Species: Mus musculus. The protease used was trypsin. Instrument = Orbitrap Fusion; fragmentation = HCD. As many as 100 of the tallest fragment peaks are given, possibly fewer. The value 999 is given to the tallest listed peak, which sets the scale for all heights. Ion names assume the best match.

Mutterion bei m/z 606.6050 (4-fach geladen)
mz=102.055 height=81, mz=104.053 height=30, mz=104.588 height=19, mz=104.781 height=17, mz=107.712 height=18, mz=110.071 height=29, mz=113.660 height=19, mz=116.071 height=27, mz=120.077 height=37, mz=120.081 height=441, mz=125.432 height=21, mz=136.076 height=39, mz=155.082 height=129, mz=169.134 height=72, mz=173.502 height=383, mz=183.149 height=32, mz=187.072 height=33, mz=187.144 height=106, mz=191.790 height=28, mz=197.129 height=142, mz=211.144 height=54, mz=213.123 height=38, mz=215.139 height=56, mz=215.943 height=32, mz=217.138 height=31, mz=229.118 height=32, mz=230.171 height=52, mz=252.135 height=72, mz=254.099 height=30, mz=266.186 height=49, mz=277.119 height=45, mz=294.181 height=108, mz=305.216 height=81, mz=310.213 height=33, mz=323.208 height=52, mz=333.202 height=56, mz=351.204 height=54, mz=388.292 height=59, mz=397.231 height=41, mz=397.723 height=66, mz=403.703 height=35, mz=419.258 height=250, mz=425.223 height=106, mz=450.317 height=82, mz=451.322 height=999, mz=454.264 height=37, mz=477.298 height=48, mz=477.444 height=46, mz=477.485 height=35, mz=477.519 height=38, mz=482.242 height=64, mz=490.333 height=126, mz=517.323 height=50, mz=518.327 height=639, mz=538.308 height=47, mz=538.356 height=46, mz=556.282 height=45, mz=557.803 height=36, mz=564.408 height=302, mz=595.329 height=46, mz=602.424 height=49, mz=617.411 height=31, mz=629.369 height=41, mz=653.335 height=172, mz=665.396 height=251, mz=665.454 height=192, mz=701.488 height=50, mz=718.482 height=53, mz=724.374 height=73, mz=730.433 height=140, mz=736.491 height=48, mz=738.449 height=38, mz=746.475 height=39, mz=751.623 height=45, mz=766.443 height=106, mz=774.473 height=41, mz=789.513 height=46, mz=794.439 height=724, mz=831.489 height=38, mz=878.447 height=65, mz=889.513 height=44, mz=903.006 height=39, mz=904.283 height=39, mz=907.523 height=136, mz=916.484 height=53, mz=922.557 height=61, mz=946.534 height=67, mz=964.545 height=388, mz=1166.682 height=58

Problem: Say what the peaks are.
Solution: 451.322 = y1 +K[+304.2071] | 564.408 = y2 +L | 665.454 = y3 +T | 736.491 = y4 +A | 922.557 = y6 +DA | 1166.682 = y8 +ML | 730.433 = y11^2+ +PPV | 419.258 = b1 +[+304.2071]-N | 518.327 = b2 +V | 665.396 = b3 +F | 794.439 = b4 +E | 907.523 = b5 +L | 964.545 = b6 +G | 718.482 = y4-H2O | 789.513 = y5-H2O | 889.513 = b5-H2O | 946.534 = b6-H2O | 490.333 = a2 | 766.443 = a4 | 155.082 = int(GP) | 169.134 = int(PV-CO) | 187.072 = int(DA) | 187.144 = int(TL-CO) | 197.129 = int(PV) | 215.139 = int(TL) | 229.118 = int(LD) | 252.135 = int(GPP) | 277.119 = int(FE) | 294.181 = int(PPV) | 351.204 = int(GPPV) | 425.223 = int(PPVM) | 538.308 = int(PPVML) | 556.282 = int(PVMLD) | 653.335 = int(PPVMLD) | 102.055 = immonium E | 104.053 = immonium M | 120.081 = immonium F | 305.216 = intact tag

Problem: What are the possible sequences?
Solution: [+304.2071]-NVFELGPPVMLDAATLK[+304.2071]
Posterior probability: 0.99
Close rivals: -

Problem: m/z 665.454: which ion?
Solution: That's y3 at m/z 665.454, in other words the last 3 residues (TLK), charge 1+.

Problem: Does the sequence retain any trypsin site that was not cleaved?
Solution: None were missed.

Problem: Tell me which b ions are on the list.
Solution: b1, b2, b3, b4, b5 and b6.

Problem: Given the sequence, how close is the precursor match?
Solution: The calculated m/z equals 606.6021; accordingly, the error equals +4.9 ppm.